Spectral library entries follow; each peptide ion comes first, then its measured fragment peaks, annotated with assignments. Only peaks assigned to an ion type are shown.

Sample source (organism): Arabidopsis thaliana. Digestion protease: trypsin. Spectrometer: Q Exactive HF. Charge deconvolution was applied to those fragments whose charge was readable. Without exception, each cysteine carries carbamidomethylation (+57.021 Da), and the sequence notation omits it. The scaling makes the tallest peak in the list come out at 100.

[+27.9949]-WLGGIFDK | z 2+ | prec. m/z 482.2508
84.082:2 [immonium K-NH3];
86.097:100 [immonium L/I];
120.081:7 [immonium F];
129.103:6 [y1-H2O];
130.086:4 [y1-NH3];
143.118:1 [int(LG-CO)];
147.113:10 [y1];
159.092:3 [immonium W];
171.113:3 [int(LG)];
187.087:5 [a1];
215.082:2 [b1];
228.135:13 [int(LGG)];
244.129:3 [y2-H2O];
262.140:20 [y2];
300.170:14 [a2];
328.165:11 [b2];
385.189:3 [b3];
391.197:1 [y3-H2O];
409.209:23 [y3];
442.206:4 [b4];
522.292:3 [y4];
579.312:11 [y5];
636.335:79 [y6];
749.416:3 [y7]
Reliability: 0.90